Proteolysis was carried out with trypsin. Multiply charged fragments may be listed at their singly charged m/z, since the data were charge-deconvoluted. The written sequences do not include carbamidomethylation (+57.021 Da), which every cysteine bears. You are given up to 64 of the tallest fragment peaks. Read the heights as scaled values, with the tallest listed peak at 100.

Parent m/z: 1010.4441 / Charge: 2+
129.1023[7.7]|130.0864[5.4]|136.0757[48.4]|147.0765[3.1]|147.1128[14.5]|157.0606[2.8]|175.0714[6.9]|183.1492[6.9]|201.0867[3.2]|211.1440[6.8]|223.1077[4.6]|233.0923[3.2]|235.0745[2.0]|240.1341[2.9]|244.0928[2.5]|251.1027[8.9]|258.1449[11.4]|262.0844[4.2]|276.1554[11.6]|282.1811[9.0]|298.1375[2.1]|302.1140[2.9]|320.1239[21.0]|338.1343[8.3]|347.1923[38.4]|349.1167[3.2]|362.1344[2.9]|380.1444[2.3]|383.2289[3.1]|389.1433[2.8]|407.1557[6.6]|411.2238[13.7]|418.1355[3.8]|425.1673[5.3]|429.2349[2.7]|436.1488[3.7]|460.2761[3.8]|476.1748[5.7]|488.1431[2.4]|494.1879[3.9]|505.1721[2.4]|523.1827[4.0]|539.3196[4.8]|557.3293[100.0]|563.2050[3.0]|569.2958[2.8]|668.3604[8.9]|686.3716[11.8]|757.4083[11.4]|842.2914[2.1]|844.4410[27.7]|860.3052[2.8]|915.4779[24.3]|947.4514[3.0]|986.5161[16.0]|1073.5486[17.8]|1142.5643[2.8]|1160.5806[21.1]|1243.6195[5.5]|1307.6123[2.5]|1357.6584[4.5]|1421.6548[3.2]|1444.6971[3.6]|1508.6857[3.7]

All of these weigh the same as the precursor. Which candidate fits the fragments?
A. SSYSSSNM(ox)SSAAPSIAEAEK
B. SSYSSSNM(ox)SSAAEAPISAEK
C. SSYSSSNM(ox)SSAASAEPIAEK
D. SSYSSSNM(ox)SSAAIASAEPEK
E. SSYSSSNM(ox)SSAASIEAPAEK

(C)

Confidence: almost certain
Identified fragments: y1-H2O+ = 129.1023; y1-NH3+ = 130.0864; imm(Y) = 136.0757; a2+ = 147.0765; y1+ = 147.1128; b2-H2O+ = 157.0606; b2+ = 175.0714; internal-PI-CO = 183.1492; internal-AE = 201.0867; internal-PI = 211.1440; internal-SY-CO = 223.1077; internal-SY-H2O = 233.0923; internal-M(ox)S = 235.0745; internal-SY = 251.1027; y2-H2O+ = 258.1449; internal-NM(ox) = 262.0844; y2+ = 276.1554; internal-PIA = 282.1811; internal-AEP = 298.1375; b3-H2O+ = 320.1239; b3+ = 338.1343; y3+ = 347.1923; internal-SNM(ox) = 349.1167; b4-H2O+ = 407.1557; internal-AEPI = 411.2238; b4+ = 425.1673; internal-SSNM(ox) = 436.1488; y4+ = 460.2761; b5-H2O+ = 494.1879; y5-H2O+ = 539.3196; y5+ = 557.3293; y6-H2O+ = 668.3604; y6+ = 686.3716; y7+ = 757.4083; b8-H2O+ = 842.2914; y8+ = 844.4410; b8+ = 860.3052; y9+ = 915.4779; y10+ = 986.5161; y11+ = 1073.5486; y12-H2O+ = 1142.5643; y12+ = 1160.5806; y13-CH4SO+ = 1243.6195; y13+ = 1307.6123; y14-CH4SO+ = 1357.6584; y14+ = 1421.6548; y15-CH4SO+ = 1444.6971; y15+ = 1508.6857